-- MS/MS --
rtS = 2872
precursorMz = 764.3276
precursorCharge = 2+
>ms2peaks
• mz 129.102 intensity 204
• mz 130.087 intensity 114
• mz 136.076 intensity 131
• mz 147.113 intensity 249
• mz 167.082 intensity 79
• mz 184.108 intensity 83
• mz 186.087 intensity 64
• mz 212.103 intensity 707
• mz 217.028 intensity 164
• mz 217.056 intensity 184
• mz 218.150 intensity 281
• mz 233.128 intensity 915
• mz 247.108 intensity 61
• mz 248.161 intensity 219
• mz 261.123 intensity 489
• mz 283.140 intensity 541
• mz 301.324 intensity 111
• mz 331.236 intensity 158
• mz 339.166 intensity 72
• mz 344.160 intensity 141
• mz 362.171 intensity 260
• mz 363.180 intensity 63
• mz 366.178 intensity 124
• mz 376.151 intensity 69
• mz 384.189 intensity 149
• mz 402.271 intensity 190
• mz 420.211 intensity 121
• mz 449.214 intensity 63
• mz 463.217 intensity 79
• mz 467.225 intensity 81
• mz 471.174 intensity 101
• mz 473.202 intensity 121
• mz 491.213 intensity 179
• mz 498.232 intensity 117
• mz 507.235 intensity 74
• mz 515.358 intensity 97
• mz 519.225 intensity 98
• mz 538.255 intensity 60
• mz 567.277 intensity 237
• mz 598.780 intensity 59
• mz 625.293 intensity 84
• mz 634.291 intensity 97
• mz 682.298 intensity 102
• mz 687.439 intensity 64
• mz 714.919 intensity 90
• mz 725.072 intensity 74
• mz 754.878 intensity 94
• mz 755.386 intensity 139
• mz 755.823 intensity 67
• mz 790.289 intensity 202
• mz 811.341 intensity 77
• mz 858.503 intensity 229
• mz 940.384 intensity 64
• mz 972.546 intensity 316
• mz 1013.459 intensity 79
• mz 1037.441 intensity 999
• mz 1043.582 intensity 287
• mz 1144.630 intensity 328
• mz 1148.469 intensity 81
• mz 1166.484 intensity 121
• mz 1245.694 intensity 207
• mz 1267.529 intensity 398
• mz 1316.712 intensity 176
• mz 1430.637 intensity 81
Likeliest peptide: PYTEPEEDFGDTK
Confidence: 0.99
Alternatives: none found
Mods: none; Molecular formula: C67H94N14O27; Calculated mass: 1526.6413 Da; Explained intensity: 47%; Source protein: MAP/microtubule affinity-regulating kinase 4 (Mark4, Q8CIP4); Residues: 321-333; Measured neutral mass: 1526.641 Da
Marked peaks: y1-H2O = 129.102, y1-NH3 = 130.087, immonium Y = 136.076, y1 = 147.113, a2 = 233.128, y2 = 248.161, b2 = 261.123, b3-H2O = 344.160, b3 = 362.171, y4 = 420.211, a4 = 463.217, internal PEED = 471.174, b4-H2O = 473.202, b4 = 491.213, y9^2 = 519.225, y5 = 567.277, y6 = 682.298, y7 = 811.341, y8 = 940.384, y9 = 1037.441, y10-H2O = 1148.469, y10 = 1166.484, y11 = 1267.529

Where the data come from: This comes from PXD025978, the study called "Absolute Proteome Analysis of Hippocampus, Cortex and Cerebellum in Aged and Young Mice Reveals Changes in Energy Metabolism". Organism: Mus musculus. The sample: strain: C57BL/10J; extract: SDS lysate, MED FASP LysC and trypsin digest. Enzymatic digestion was performed using trypsin. Acquired on Q Exactive HF with HCD.